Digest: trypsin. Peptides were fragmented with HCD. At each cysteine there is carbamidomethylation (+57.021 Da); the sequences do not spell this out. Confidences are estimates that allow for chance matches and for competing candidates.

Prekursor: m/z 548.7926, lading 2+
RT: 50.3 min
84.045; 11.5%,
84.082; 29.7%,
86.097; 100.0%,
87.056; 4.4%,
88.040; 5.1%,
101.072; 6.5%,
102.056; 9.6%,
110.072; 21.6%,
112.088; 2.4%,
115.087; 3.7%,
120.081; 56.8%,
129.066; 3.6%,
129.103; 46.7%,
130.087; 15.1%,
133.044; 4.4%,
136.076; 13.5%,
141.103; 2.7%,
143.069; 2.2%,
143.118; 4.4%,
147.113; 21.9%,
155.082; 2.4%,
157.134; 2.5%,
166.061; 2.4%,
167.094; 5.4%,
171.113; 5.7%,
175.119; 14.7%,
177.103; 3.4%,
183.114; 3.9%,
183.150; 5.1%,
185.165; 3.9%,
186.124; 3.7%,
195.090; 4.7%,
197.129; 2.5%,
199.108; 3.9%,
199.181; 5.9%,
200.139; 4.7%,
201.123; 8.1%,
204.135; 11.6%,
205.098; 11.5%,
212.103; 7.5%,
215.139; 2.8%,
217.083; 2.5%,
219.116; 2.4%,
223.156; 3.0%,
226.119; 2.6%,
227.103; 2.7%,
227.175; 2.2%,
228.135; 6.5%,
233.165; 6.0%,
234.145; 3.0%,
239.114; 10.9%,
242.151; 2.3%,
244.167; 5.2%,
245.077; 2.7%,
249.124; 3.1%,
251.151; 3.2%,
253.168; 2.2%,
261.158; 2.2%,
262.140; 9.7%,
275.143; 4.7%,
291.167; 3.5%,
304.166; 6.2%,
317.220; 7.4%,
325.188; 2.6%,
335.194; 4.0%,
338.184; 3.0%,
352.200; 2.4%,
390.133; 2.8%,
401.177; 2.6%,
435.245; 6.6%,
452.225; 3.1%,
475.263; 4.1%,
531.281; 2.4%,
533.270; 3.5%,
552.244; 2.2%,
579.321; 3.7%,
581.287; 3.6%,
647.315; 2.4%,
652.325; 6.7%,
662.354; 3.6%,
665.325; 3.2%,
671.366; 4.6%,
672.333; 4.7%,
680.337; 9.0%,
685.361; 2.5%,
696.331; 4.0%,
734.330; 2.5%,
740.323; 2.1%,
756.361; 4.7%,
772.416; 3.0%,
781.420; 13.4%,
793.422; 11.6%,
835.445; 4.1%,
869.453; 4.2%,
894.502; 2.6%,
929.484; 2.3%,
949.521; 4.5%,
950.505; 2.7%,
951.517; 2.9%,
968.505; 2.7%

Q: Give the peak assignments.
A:
84.082 imm K-NH3
86.097 imm L/I
88.040 imm D
112.088 imm R-NH3
120.081 imm F
129.103 y1-H2O
130.087 y1-NH3
147.113 y1
177.103 a2
205.098 b2
262.140 y2
304.166 b3
352.200 b6-NH3++
475.263 y8++
533.270 y4
680.337 y5
793.422 y6
835.445 b7

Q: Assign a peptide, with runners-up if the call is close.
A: FGVLFRDDK
Chance of being right: 99%

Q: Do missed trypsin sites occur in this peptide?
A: Count: 1. Location: after R6.

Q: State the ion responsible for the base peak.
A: The ion observed at m/z 86.097 is imm L/I. It represents the immonium ion of leucine or isoleucine.

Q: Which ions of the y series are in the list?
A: y1, y2, y4, y5, y6 and y8.